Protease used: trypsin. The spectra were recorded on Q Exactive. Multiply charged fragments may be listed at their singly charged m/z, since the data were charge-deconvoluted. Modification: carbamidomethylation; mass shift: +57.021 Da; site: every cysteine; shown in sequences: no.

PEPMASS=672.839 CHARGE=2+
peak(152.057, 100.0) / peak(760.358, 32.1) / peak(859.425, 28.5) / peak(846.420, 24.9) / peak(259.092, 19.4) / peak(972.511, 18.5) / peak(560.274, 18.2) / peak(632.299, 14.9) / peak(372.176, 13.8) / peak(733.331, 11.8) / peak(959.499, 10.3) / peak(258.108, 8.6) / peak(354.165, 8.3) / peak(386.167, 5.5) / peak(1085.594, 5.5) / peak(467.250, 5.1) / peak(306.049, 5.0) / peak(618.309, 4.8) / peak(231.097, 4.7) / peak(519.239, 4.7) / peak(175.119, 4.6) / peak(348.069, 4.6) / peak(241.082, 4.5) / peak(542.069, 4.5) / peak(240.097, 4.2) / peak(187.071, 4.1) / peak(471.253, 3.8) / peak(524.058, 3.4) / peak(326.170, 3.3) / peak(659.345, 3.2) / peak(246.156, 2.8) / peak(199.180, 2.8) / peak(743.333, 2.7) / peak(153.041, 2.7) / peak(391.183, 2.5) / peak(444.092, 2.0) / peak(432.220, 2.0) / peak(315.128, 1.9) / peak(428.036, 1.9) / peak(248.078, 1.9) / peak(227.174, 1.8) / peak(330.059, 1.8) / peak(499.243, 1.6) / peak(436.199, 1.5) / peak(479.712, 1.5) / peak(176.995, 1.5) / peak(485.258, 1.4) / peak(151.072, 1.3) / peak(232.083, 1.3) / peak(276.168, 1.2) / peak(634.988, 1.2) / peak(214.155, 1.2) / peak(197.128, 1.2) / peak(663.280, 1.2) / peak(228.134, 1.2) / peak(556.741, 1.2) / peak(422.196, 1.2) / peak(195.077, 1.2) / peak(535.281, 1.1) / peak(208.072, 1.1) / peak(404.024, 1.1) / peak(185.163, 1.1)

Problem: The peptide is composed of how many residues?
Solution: A total of 12 residues.

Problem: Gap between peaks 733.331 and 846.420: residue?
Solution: The separation is 113.089, consistent with leucine or isoleucine (L/I) at residue mass 113.084.

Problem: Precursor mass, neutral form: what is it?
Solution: Mass (neutral) 1343.663 Da, computed as (m/z − 1.00728) × 2.

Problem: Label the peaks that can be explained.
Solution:
240.10	b3-18
258.11	b3
386.17	b4
391.18	y3
471.25	y8-18(2+)
499.24	b5
519.24	y4
535.28	y9-18(2+)
618.31	y5
733.33	y6
846.42	y7
959.50	y8

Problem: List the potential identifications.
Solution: AGEQILDVQEDK
Reliability: 99%
Next best: none

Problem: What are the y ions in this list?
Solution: y3, y4, y5, y6, y7 and y8.

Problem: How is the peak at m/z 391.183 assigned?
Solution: m/z 391.183 is identified as y3, representing the last 3 residues (EDK), charge 1+.